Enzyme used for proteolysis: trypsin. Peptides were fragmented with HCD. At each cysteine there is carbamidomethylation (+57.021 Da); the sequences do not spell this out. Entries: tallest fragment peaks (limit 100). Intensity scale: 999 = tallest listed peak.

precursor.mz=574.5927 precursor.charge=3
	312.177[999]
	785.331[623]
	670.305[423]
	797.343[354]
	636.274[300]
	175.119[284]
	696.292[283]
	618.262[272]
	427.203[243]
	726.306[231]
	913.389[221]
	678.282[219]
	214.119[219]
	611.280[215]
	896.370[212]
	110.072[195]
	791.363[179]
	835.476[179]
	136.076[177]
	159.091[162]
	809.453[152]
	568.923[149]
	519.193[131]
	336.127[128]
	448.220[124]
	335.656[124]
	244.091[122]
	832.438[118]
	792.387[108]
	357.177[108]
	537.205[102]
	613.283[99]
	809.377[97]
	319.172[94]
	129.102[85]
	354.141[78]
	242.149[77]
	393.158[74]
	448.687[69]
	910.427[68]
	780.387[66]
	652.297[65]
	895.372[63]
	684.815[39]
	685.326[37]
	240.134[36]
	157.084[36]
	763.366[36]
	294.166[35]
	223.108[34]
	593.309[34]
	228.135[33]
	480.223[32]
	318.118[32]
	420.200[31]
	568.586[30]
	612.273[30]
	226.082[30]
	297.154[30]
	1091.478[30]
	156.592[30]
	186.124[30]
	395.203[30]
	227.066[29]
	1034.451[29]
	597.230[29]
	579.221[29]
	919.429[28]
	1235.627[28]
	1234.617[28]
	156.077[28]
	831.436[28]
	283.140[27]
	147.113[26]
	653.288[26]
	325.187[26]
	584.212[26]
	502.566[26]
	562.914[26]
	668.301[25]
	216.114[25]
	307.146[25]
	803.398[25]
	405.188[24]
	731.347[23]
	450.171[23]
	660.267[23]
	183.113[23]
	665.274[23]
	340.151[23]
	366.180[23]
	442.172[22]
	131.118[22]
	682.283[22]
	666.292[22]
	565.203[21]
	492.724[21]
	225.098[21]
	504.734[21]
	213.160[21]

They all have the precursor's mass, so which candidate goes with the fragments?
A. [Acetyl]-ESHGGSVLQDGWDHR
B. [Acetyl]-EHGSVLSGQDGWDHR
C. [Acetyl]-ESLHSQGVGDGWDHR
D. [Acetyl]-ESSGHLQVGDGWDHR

Answer: A
Matched b and y ions: 14 for A, 12 for B, 9 for C and 10 for D.

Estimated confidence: confident
Peak labels:
m/z 175.12: y1 +R
m/z 312.18: y2 +H
m/z 156.59: y2^2
m/z 427.20: y3 +D
m/z 613.28: y4 +W
m/z 307.15: y4^2
m/z 670.31: y5 +G
m/z 335.66: y5^2
m/z 785.33: y6 +D
m/z 913.39: y7 +Q
m/z 597.23: b6
m/z 696.29: b7 +V
m/z 809.38: b8 +L
m/z 405.19: b8^2
m/z 294.17: y2-H2O
m/z 652.30: y5-H2O
m/z 895.37: y7-H2O
m/z 896.37: y7-NH3
m/z 448.69: y7-NH3^2
m/z 504.73: y8-H2O^2
m/z 579.22: b6-H2O
m/z 678.28: b7-H2O
m/z 791.36: b8-H2O
m/z 919.43: b9-H2O
m/z 1034.45: b10-H2O
m/z 1091.48: b11-H2O
m/z 668.30: a7
m/z 568.59: parent-H2O^3
m/z 213.16: int VL
m/z 225.10: int SH
m/z 242.15: int LQ
m/z 244.09: int QD
m/z 357.18: int LQD
m/z 110.07: immonium H
m/z 159.09: immonium W